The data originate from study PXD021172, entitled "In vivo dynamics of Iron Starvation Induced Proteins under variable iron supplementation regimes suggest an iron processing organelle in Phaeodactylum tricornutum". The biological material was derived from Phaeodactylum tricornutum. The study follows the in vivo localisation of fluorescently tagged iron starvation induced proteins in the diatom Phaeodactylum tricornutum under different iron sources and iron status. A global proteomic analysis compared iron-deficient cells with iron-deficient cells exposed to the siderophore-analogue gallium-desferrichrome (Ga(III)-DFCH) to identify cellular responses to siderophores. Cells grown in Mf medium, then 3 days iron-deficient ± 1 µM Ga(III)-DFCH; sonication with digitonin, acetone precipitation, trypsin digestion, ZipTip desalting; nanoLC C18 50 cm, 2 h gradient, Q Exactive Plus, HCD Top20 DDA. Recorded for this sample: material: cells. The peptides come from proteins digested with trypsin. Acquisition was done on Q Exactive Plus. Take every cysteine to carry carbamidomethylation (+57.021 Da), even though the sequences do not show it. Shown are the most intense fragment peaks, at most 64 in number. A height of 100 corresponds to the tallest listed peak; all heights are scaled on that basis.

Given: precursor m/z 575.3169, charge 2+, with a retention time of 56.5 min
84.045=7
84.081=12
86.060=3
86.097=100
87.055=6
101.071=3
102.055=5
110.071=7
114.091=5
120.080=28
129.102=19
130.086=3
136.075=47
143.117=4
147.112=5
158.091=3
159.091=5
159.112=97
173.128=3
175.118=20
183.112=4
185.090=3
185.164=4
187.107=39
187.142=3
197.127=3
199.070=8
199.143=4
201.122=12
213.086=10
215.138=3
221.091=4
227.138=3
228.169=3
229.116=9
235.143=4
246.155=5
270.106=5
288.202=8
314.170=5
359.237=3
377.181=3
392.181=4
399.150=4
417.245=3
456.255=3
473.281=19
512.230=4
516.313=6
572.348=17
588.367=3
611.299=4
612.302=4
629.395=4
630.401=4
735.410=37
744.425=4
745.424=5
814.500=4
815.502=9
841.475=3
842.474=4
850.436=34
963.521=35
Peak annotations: y1+ +R at 175.12, y2+ +A at 246.16, y3+ +I at 359.24, y4+ +N at 473.28, y5+ +V at 572.35, y6+ +Y at 735.41, y7+ +D at 850.44, y8+ +L at 963.52, b2+ +SV at 187.11, y1-NH3+ at 158.09, y4-NH3+ at 456.26, a2+ at 159.11, int. LD-CO at 201.12, int. LD at 229.12, int. YVN at 377.18, int. LDY at 392.18, imm. L/I at 86.10, imm. N at 87.06, imm. Y at 136.08
Hits:
- SVLDYVNIAR - firm, 99%
PTMs: none | Mass error: +0.2 ppm | Share of listed intensity explained: 67% | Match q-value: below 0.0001 | From protein: Ribosomal protein S6 (PHATRDRAFT_39131, B7G7X0) | Location: 91-100 | Precursor neutral mass: 1148.619 Da